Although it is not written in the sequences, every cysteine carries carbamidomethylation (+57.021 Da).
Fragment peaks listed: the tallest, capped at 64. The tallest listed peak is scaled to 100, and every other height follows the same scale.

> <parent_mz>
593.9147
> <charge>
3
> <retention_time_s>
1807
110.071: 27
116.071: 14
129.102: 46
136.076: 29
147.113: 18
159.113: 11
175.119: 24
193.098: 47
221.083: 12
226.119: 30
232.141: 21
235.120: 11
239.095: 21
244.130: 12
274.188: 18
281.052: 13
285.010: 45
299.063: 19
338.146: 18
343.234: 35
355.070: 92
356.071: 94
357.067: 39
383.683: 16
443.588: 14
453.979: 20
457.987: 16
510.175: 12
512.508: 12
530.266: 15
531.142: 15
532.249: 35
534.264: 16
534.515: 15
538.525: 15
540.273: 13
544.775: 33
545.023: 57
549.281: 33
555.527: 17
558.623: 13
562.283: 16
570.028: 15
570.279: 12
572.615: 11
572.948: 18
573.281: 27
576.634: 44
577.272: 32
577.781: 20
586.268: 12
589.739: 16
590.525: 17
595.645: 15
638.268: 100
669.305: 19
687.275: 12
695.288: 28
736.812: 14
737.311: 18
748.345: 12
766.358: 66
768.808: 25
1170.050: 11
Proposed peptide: GSVM[Oxidation]NPCDHPHGGGEGR
Assignment confidence: 99%
Other candidates: none close
Mods: oxidation on M4
Chemical formula: C69H106N26O26S2
Calculated monoisotopic mass: 1778.7213 Da
Matched intensity: 29%
Bond coverage: 9 of 16
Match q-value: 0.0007
Protein match: Large ribosomal subunit protein uL2 (rplB, A0A857DFG9)
Taxon: Dehalobacter restrictus
Peak labels:
Imm-H: 110.071
y1: 175.119
b3-H2O: 226.119
y2: 232.141
b3: 244.130
y8++: 383.683
internal-PCDH: 510.175
y6: 532.249
y11++: 589.739
y12++: 638.268
y7: 669.305
y13++: 695.288
y14-CH4SO++: 736.812
y14-CH4SO++ 13C: 737.311
y8-H2O: 748.345
y8: 766.358
y14++: 768.808

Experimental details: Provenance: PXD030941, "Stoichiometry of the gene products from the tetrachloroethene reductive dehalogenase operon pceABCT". The sample derives from Dehalobacter restrictus. Proteins were proteolysed with trypsin. Acquisition: HCD on Orbitrap Exploris 480.